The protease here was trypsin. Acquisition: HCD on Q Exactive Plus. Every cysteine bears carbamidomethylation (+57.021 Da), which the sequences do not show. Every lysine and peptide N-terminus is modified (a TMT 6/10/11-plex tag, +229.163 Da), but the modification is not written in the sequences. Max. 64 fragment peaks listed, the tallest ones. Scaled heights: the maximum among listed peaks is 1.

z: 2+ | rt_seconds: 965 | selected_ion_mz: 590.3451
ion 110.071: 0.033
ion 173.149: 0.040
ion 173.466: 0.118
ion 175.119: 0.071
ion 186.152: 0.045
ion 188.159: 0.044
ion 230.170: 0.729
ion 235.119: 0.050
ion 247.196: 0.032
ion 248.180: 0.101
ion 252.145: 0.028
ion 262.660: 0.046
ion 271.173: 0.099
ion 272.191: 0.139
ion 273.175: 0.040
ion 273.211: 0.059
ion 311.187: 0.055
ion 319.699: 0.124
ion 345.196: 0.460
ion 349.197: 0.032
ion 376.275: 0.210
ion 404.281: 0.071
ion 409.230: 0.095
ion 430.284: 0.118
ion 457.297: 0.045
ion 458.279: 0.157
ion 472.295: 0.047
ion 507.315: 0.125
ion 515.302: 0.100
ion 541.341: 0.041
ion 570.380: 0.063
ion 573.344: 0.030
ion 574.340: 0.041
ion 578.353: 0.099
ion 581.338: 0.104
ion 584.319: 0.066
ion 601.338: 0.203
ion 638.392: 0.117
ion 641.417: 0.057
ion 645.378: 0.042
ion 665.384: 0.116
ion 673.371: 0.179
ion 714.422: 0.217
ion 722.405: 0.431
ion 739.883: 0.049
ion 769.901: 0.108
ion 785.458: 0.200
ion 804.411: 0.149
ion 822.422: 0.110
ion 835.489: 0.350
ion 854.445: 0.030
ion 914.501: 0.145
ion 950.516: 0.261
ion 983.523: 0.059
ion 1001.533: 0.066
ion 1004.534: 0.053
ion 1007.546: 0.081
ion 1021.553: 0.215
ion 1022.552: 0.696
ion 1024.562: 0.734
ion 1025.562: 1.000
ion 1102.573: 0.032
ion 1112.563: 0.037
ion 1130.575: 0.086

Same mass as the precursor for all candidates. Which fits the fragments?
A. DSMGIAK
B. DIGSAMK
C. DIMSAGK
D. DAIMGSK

Pick B, DIGSAMK.

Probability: 0.99
Fragment assignments: 230.170: tag ion, 345.196: b1+, 376.275: y1+, 430.284: a2+, 458.279: b2+, 507.315: y2+, 515.302: b3+, 578.353: y3+, 581.338: p-H2O++, 584.319: b4-H2O+, 645.378: a5+, 665.384: y4+, 673.371: b5+, 722.405: y5+, 804.411: b6+, 835.489: y6+